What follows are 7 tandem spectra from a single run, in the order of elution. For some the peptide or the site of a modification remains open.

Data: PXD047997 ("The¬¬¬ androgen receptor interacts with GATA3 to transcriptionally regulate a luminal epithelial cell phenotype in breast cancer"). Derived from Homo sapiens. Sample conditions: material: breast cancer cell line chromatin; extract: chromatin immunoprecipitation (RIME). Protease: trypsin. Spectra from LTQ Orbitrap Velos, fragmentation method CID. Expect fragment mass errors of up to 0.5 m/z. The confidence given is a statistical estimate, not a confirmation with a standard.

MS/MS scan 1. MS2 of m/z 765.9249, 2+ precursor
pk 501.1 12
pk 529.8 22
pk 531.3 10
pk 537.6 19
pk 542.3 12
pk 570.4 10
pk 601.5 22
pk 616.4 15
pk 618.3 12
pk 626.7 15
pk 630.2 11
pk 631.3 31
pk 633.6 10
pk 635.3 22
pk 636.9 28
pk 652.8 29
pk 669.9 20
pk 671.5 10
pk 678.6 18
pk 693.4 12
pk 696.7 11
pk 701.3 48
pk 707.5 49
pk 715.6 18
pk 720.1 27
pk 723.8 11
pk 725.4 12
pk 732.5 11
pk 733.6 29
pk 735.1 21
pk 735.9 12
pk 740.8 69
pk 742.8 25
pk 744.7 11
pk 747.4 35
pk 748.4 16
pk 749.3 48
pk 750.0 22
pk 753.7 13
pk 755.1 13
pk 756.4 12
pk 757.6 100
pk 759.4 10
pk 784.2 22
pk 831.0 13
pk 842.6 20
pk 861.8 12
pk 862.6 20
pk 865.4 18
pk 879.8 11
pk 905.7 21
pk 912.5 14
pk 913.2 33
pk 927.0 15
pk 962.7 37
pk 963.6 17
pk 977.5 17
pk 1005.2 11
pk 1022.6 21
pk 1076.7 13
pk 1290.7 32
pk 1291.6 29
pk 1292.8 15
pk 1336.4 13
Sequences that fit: not identified

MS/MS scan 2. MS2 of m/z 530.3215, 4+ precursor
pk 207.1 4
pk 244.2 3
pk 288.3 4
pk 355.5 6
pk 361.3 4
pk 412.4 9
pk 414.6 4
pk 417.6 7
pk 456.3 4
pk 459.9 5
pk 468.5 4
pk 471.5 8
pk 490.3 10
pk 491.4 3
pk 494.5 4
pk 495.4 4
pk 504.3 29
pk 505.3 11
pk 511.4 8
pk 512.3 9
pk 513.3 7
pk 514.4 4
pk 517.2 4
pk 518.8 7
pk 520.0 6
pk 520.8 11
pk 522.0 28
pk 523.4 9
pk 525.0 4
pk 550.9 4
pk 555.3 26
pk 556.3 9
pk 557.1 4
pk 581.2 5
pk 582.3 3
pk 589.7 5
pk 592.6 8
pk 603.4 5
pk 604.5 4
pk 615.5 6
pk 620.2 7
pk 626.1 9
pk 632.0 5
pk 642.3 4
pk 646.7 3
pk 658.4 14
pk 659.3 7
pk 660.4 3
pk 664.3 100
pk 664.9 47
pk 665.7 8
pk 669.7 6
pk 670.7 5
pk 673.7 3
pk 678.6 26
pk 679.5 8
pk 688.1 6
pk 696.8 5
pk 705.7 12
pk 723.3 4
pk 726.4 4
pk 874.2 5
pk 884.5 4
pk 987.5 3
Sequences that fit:
* KPLRVDLILENTSKVPAPK, 99%
Calculated mass: 2117.2572 Da; Bonds covered: 9 of 18; Residues whose order the peaks leave open: P2-D6, N11-T12, S13-K14, P16-A17, P18-K19
Matched peaks: 244.2 is y2 | 412.4 is y4 | 471.5 is y9++ | 511.4 is y5 | 525.0 is b9++ | 592.6 is y11++ | 664.3 is y18+++ | 705.7 is y13++ | 726.4 is y7

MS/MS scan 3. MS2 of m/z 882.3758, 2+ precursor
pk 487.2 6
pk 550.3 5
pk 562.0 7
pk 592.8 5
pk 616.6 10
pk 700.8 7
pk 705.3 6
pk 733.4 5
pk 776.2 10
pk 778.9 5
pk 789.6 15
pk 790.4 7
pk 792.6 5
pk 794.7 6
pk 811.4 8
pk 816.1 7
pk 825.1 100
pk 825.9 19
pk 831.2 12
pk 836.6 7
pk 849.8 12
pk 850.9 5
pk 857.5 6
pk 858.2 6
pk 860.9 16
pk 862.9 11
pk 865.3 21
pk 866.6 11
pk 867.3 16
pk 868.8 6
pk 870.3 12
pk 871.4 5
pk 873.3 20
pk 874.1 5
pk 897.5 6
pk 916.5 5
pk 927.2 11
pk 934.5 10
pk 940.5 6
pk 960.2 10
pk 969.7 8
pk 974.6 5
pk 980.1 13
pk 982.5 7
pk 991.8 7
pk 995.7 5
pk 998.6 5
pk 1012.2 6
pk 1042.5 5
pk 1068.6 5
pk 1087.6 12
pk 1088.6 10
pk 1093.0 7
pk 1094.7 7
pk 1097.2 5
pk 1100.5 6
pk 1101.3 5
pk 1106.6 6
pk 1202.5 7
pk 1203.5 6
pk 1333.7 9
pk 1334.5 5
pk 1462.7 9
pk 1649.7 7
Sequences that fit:
* M(+15.99)VQQLQEDVDMEDAP, 90%
Calculated mass: 1762.7390 Da; Bonds covered: 6 of 14; Residues whose order the peaks leave open: M1-L5, Q6-D8, D13-P15
Matched peaks: 616.6 is b5 | 776.2 is y7 | 1087.6 is b9 | 1088.6 is b9 isotope | 1202.5 is b10 | 1203.5 is b10 isotope | 1333.7 is b11 | 1334.5 is b11 isotope | 1462.7 is b12

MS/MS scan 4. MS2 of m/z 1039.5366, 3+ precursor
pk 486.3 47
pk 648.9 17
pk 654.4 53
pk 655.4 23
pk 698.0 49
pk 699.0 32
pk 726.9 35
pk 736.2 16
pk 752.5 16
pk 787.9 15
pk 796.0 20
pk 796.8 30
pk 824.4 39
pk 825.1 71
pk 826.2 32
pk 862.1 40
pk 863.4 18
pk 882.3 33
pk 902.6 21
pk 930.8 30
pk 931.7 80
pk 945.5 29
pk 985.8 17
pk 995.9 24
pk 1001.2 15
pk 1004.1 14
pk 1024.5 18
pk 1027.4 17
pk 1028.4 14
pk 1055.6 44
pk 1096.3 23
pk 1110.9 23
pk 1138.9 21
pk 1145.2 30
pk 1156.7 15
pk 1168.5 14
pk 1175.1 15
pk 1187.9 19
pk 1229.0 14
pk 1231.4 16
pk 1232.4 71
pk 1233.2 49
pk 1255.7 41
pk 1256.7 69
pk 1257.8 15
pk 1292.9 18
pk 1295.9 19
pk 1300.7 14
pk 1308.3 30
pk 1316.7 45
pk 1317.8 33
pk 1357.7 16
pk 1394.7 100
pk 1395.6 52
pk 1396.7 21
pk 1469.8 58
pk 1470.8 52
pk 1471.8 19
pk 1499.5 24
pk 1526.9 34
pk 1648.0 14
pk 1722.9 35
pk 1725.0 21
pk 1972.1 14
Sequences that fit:
* DLEWVERLDVTLGPVPEIGGSEAPAPQNK, 90%
Calculated mass: 3115.5826 Da; Bonds covered: 10 of 28; Residues whose order the peaks leave open: L2-D9, T11-L12, P14-V15, P16-E17, G19-A23, P24-A25, P26-K29
Matched peaks: 486.3 is y4 | 654.4 is y6 | 655.4 is y6 isotope | 698.0 is y14++ | 796.0 is y16++ | 824.4 is y17++ | 862.1 is b15++ | 931.7 is y19++ | 1001.2 is y28+++ | 1024.5 is b8-NH3 | 1055.6 is y11 | 1156.7 is b9 | 1168.5 is y12 | 1187.9 is b22-H2O++ | 1232.4 is b23++ | 1255.7 is b10 | 1394.7 is y14 | 1395.6 is y14 isotope | 1469.8 is b12 | 1470.8 is b12 isotope | 1526.9 is b13 | 1648.0 is y17 | 1722.9 is b15

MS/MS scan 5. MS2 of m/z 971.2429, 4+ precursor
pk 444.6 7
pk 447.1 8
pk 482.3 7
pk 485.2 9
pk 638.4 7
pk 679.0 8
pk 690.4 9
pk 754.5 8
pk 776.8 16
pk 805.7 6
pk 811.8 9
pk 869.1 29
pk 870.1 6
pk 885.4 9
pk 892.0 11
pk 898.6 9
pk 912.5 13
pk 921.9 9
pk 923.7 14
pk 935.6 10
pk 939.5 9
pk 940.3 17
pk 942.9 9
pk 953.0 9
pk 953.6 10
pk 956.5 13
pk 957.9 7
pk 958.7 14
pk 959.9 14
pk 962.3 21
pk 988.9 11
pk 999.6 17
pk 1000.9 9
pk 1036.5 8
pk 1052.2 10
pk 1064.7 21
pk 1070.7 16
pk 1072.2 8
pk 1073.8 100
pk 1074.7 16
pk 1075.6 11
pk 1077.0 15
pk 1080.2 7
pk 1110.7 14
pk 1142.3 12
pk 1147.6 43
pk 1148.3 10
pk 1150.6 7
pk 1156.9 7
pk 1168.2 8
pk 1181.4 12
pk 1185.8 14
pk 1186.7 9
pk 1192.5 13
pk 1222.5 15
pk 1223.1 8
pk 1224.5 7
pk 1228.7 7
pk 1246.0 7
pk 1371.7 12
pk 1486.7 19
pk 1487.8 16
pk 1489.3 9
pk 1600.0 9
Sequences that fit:
* LSQILTDFPKLDDIHPFYADLMNILYDKDHYK, 90%
Calculated mass: 3880.9386 Da; Bonds covered: 9 of 31; Residues whose order the peaks leave open: L1-I4, L5-F8, P9-D12, P16-D27, K28-D29, H30-Y31
Matched peaks: 447.1 is y3 | 638.4 is b6-H2O | 690.4 is y5 | 754.5 is b7-NH3 | 869.1 is b15++ | 988.9 is y24+++ | 1073.8 is y17++ | 1142.3 is y18++ | 1147.6 is y28+++ | 1228.7 is a11 | 1246.0 is b31+++ | 1371.7 is b12 | 1486.7 is b13 | 1487.8 is b13 isotope | 1600.0 is b14

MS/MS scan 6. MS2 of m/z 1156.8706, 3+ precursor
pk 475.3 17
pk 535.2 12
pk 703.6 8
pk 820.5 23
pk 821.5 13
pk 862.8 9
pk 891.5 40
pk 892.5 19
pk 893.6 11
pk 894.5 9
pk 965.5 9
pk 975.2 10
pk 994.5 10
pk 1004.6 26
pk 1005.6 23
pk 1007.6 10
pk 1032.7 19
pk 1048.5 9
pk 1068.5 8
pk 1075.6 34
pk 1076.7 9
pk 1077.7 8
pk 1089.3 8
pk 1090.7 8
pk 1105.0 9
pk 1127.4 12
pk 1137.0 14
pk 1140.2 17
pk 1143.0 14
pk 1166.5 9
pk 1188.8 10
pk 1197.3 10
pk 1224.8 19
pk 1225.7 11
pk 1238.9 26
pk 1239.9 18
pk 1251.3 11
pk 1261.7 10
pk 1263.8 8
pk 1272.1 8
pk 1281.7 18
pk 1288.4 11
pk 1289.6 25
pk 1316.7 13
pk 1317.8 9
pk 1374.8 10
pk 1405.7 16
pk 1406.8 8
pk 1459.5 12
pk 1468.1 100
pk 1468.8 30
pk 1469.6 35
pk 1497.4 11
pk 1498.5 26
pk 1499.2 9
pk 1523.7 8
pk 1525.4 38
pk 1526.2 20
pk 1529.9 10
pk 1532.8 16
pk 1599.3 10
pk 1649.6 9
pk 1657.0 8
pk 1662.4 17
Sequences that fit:
* SADFNPDFVFTEKEGTYDGSWALADVMSQLK, 99%
Calculated mass: 3467.5868 Da; Bonds covered: 11 of 30; Residues whose order the peaks leave open: S1-N5, P6-F8, F10-Y17, G19-S20, D25-M27, S28-K31
Matched peaks: 475.3 is y4 | 535.2 is b5 | 703.6 is y13++ | 820.5 is y7 | 821.5 is y7 isotope | 891.5 is y8 | 892.5 is y8 isotope | 975.2 is b17++ | 1004.6 is y9 | 1032.7 is b18++ | 1075.6 is y10 | 1076.7 is y10 isotope | 1238.9 is y22++ | 1261.7 is y11 | 1288.4 is y23++ | 1289.6 is b23++ | 1405.7 is y13 | 1406.8 is y13 isotope | 1468.1 is y26++

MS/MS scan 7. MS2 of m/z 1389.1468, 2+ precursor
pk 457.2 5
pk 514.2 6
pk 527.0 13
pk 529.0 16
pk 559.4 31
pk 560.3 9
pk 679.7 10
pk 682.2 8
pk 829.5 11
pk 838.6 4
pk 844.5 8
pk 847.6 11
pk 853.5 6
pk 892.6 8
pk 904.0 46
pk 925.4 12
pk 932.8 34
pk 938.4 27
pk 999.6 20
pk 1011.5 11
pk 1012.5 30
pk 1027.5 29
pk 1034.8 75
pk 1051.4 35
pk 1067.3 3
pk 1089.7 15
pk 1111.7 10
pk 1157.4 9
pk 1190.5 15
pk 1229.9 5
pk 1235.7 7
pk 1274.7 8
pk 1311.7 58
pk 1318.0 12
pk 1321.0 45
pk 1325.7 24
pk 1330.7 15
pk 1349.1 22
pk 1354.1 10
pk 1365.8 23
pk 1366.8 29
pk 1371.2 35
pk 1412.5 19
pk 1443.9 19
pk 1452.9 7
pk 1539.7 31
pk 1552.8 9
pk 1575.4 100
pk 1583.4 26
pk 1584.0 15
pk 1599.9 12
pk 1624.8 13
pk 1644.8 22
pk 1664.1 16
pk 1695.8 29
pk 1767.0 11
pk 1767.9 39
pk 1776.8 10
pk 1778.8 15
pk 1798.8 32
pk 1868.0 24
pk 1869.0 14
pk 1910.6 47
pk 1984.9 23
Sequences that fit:
* ISLAEMLEDLHISQDATGEEGASM(+15.99)LT, 90%
Calculated mass: 2776.2783 Da; Bonds covered: 9 of 25; Residues whose order the peaks leave open: I1-E5, L7-I12, Q14-D15, E20-T26
Matched peaks: 514.2 is b5 | 853.5 is y8 | 892.6 is y9-H2O | 1011.5 is y10 | 1027.5 is b19++ | 1067.3 is y20++ | 1235.7 is b11-NH3 | 1325.7 is y13 | 1365.8 is b12 | 1412.5 is y14 | 1452.9 is b13 | 1644.8 is y16-H2O | 1695.8 is b15 | 1767.0 is b16 | 1868.0 is b17 | 1869.0 is b17 isotope